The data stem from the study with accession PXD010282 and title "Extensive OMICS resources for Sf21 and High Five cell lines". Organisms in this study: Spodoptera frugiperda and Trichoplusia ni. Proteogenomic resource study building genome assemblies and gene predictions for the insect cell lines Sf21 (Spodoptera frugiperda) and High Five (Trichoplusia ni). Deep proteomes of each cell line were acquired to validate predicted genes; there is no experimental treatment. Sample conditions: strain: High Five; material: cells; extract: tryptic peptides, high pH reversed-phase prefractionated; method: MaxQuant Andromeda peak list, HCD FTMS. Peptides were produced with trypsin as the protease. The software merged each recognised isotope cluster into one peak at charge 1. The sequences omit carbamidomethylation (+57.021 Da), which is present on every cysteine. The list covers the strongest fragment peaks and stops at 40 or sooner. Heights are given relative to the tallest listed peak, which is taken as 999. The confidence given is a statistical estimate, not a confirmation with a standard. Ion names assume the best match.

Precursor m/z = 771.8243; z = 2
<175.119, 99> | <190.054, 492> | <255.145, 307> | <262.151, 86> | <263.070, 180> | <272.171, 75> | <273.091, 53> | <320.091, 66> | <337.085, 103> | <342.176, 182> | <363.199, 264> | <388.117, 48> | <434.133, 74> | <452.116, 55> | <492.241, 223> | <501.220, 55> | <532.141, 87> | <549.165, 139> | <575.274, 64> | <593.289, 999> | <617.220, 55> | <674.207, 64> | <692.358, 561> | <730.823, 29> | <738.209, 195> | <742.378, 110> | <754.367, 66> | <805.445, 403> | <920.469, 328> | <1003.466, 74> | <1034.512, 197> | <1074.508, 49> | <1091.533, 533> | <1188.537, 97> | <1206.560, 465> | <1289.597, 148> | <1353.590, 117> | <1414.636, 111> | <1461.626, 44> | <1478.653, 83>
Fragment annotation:
  175.119 y1 +R
  262.151 y2 +S
  363.199 y3 +T
  492.241 y4 +E
  593.289 y5 +T
  692.358 y6 +V
  805.445 y7 +L
  920.469 y8 +D
  1034.512 y9 +N
  1091.533 y10 +G
  1206.560 y11 +D
  1353.590 y12 +M(ox)
  190.054 b1 +(ac)-M(ox)
  337.085 b2 +M(ox)
  452.116 b3 +D
  738.209 b6 +GND
  575.274 y5-H2O
  1074.508 y10-NH3
  1289.597 y12-CH4SO
  273.091 b2-CH4SO
  388.117 b3-CH4SO
  674.207 b6-CH4SO
  263.070 M(ox)D internal
  320.091 M(ox)DG internal
  434.133 M(ox)DGN internal
Top hit: (ac)-M(ox)M(ox)DGNDLVTETSR
Confidence: secure
Competing matches: none
PTMs: acetylation on the N-terminus, oxidation on M1 and oxidation on M2 | Formula: C59H99N17O27S2 | Backbone bonds with an ion: 12 of 12 | Neutral mass: 1541.634 Da | Order not fixed by the main ion series: none